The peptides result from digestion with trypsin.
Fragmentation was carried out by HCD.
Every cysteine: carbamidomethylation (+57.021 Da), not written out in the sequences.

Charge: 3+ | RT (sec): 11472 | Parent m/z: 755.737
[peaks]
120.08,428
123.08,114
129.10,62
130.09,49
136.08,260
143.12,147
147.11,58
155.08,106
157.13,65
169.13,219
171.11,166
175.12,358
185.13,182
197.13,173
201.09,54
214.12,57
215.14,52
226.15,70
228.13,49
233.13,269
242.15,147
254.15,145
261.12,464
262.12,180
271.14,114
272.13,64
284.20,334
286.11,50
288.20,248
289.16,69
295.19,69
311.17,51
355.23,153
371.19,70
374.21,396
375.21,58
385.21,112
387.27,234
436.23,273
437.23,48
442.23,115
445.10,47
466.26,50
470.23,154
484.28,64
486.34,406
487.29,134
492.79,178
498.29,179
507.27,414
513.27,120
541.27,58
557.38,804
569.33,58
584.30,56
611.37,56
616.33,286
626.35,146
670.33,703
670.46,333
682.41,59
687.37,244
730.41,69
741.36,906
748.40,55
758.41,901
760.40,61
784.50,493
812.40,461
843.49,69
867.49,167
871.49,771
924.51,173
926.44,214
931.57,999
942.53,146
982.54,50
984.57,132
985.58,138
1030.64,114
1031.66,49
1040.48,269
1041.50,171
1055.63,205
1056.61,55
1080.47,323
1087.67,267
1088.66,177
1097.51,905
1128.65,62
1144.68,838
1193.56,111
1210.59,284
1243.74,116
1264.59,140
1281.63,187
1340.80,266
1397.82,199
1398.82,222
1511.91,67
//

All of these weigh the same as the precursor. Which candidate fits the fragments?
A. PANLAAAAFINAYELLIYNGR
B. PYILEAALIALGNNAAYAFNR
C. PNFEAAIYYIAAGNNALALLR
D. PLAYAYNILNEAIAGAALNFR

B, i.e. PYILEAALIALGNNAAYAFNR. Matched b and y ions stand at 1 for A, 21 for B, 2 for C and 3 for D.

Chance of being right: 99%
Peaks accounted for:
mz,ion
175.12,y1+
289.16,y2+
436.23,y3+
507.27,y4+
670.33,y5+
741.36,y6+
371.19,y6++
812.40,y7+
926.44,y8+
1040.48,y9+
1097.51,y10+
1210.59,y11+
1281.63,y12+
261.12,b2+
374.21,b3+
487.29,b4+
616.33,b5+
687.37,b6+
758.41,b7+
871.49,b8+
984.57,b9+
1080.47,y10-NH3+
1193.56,y11-NH3+
1264.59,y12-NH3+
233.13,a2+
730.41,a7+
843.49,a8+
143.12,int. LG-CO
157.13,int. AL-CO
171.11,int. LG
185.13,int. AL
201.09,int. EA
242.15,int. ALG
262.12,int. FN
286.11,int. GNN
355.23,int. IALG
385.21,int. LEAA
120.08,F immonium
136.08,Y immonium
985.58,b9+ isotope